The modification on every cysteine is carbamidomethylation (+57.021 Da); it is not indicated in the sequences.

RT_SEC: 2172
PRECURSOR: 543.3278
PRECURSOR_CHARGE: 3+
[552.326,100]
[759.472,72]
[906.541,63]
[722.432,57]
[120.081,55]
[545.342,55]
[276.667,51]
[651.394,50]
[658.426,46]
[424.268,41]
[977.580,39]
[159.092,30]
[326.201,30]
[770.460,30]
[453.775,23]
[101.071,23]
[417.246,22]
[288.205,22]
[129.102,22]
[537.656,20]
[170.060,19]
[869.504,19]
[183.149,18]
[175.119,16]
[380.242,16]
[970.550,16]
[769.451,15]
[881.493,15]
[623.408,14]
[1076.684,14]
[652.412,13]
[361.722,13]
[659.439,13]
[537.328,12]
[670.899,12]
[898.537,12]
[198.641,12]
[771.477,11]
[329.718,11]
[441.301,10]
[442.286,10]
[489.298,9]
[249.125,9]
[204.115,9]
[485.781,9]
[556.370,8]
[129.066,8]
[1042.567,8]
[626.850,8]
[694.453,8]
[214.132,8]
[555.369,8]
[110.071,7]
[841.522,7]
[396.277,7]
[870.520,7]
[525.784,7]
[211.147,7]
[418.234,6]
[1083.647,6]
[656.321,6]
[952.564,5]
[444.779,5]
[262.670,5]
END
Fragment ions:
552.33 b5+
759.47 y6+
906.54 y7+
722.43 b7+
120.08 immonium F
545.34 y4+
276.67 b5++
651.39 b6+
658.43 y5+
424.27 b4+
977.58 y8+
326.20 b6++
453.78 y7++
101.07 immonium Q
417.25 y3+
288.21 y2+
537.66 prec-NH3+++
869.50 b8+
183.15 internal-PL-CO
175.12 y1+
380.24 y6++
970.55 b9+
361.72 b7++
537.33 prec-H2O+++
670.90 b12++
329.72 y5++
489.30 y8++
249.13 internal-FT
485.78 b9++
214.13 b2+
211.15 internal-PL
1083.65 b10+
Candidates: {"RGPLQVAFTIKELR": "99%"}
Chemical formula: C74H126N22O19
Calculated mass: 1626.9570 Da
Matched intensity: 73%

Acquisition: The sample was obtained from Homo sapiens. Peptides were produced with trypsin as the protease. Acquired with HCD fragmentation.